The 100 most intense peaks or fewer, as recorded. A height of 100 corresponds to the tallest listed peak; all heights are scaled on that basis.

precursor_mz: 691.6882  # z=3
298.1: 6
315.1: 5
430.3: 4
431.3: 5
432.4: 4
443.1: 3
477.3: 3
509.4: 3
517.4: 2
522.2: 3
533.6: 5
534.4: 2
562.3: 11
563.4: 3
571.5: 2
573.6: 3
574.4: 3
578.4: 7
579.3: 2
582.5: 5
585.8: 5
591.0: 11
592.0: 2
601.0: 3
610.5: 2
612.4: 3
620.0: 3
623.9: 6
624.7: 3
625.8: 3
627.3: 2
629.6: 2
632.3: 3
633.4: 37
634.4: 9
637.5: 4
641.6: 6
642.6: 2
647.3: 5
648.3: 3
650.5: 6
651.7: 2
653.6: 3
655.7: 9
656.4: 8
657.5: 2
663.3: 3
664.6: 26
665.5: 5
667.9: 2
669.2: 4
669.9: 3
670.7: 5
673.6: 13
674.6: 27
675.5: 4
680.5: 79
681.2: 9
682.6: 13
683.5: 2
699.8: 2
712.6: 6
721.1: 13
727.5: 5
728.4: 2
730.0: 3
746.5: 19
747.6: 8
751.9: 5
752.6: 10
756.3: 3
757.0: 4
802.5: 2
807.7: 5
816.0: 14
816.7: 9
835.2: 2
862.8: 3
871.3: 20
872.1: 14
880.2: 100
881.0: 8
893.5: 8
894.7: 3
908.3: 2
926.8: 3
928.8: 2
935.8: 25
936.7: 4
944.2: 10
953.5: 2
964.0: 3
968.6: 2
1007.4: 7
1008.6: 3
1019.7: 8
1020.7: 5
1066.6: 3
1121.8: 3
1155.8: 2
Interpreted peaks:
- y5, 562.3
- y5 iso1, 563.4
- b9^2, 591.0
- y6, 633.4
- y6 iso1, 634.4
- b10^2, 664.6
- b11^2, 721.1
- b5, 727.5
- y7, 746.5
- y7 iso1, 747.6
- y14^2, 816.0
- b14^2 or y15-H2O^2, 871.3
- y15^2, 880.2
- y8, 893.5
- y8 iso1, 894.7
- y16^2, 944.2
- b7, 953.5
- b8, 1066.6
Best match: WQQQRPEINFIATENAK 99%
Chemical formula: C92H141N27O28
Monoisotopic mass: 2072.0439 Da
Explained intensity: 39%
Bonds covered: 10 of 16
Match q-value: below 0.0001
From protein: Ornithine cyclodeaminase (sbnB, A0A0H3K9Y6)
Position in protein: 185-201
Precursor neutral mass: 2072.043 Da
Stretches of unproven order: Q4-R5, P6-E7, T13-K17

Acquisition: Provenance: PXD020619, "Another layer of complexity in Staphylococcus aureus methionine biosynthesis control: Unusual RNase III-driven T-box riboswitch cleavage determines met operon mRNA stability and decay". Sample from Staphylococcus aureus subsp. aureus str. Newman. Peptides were generated by digestion with trypsin. The fragments were produced by CID. Fragment masses are of low resolution, good to about 0.5 m/z.